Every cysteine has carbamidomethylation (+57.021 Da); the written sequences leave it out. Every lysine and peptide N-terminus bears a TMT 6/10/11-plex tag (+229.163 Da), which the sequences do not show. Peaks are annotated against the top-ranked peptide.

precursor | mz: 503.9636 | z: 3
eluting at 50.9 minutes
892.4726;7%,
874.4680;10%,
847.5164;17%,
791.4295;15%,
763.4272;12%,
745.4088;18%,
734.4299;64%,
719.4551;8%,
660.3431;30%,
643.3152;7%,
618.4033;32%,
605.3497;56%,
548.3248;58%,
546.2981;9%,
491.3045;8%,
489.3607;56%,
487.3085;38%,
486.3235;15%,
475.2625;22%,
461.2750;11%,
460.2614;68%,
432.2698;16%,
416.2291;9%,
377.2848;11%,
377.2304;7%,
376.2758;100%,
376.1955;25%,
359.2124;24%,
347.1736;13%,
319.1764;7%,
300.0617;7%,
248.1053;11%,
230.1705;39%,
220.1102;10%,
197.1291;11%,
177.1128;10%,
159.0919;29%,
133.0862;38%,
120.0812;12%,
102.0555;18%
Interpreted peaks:
376.2758,y1
605.3497,b3
489.3607,y2
230.1705,cleaved tag
618.4033,y3
159.0919,immonium W
102.0555,immonium E
791.4295,b4
120.0812,immonium F
874.4680,b5-H2O
719.4551,y4
892.4726,b5
Hits:
1. FLDWTELK (99%)
Modifications: only the fixed ones | Molecular formula: C67[13C]8H114N12[15N]2O18 | Error: +3.0 ppm | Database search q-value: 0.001 | Neutral mass: 1508.869 Da | Stretches of unproven order: F1-D3

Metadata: organism=Rattus norvegicus. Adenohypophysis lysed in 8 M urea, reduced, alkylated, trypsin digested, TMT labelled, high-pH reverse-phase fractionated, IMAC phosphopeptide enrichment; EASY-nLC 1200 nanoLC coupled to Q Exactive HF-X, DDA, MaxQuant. Conditions of this sample: material: adenohypophysis; multiplexed conditions: negative control and GnRH (gonadorelin) treated. Proteolysis was carried out with trypsin. Fragmentation = HCD.